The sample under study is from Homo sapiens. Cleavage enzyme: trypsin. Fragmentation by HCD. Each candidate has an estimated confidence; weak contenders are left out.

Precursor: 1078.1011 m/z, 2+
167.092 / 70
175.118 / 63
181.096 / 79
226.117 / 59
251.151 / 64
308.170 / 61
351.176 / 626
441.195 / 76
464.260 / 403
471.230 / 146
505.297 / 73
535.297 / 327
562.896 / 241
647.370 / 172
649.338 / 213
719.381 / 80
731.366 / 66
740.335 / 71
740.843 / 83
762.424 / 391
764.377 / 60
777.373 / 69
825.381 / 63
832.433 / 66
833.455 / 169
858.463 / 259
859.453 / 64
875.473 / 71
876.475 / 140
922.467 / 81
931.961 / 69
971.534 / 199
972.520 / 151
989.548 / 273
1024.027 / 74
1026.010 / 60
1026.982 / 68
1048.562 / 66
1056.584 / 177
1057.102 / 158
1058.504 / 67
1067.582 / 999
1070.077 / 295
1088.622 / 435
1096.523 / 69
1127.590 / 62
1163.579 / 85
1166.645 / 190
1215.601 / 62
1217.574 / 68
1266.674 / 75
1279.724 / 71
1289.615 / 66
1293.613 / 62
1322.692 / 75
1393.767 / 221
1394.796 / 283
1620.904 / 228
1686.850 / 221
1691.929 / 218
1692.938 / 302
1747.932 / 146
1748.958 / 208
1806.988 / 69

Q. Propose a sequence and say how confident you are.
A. {"(+43.01)-AVHLANLNLVPHSVAASVTAK": 0.99}

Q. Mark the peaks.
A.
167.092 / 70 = unassigned
175.118 / 63 = unassigned
181.096 / 79 = unassigned
226.117 / 59 = unassigned
251.151 / 64 = internal-HL
308.170 / 61 = unassigned
351.176 / 626 = b3
441.195 / 76 = unassigned
464.260 / 403 = b4
471.230 / 146 = unassigned
505.297 / 73 = y5
535.297 / 327 = b5
562.896 / 241 = unassigned
647.370 / 172 = y7
649.338 / 213 = b6
719.381 / 80 = unassigned
731.366 / 66 = unassigned
740.335 / 71 = unassigned
740.843 / 83 = unassigned
762.424 / 391 = b7
764.377 / 60 = unassigned
777.373 / 69 = unassigned
825.381 / 63 = unassigned
832.433 / 66 = unassigned
833.455 / 169 = unassigned
858.463 / 259 = b8-H2O
859.453 / 64 = unassigned
875.473 / 71 = unassigned
876.475 / 140 = b8
922.467 / 81 = unassigned
931.961 / 69 = unassigned
971.534 / 199 = y19^2
972.520 / 151 = b9-NH3
989.548 / 273 = b9
1024.027 / 74 = unassigned
1026.010 / 60 = unassigned
1026.982 / 68 = unassigned
1048.562 / 66 = unassigned
1056.584 / 177 = unassigned
1057.102 / 158 = unassigned
1058.504 / 67 = unassigned
1067.582 / 999 = y11
1070.077 / 295 = unassigned
1088.622 / 435 = b10
1096.523 / 69 = unassigned
1127.590 / 62 = unassigned
1163.579 / 85 = unassigned
1166.645 / 190 = y12
1215.601 / 62 = unassigned
1217.574 / 68 = unassigned
1266.674 / 75 = unassigned
1279.724 / 71 = y13
1289.615 / 66 = unassigned
1293.613 / 62 = unassigned
1322.692 / 75 = unassigned
1393.767 / 221 = y14
1394.796 / 283 = unassigned
1620.904 / 228 = y16
1686.850 / 221 = unassigned
1691.929 / 218 = y17
1692.938 / 302 = y17 isotope
1747.932 / 146 = unassigned
1748.958 / 208 = unassigned
1806.988 / 69 = unassigned

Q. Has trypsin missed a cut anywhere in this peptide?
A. No missed sites.

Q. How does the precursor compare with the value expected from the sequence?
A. Referenced to the computed m/z of 1078.1027, the error is -1.5 ppm.

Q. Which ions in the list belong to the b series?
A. b3, b4, b5, b6, b7, b8, b9 and b10.

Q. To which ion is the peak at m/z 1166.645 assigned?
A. m/z: 1166.645 | Ion: y12 | Description: the last 12 residues (VPHSVAASVTAK), charge 1+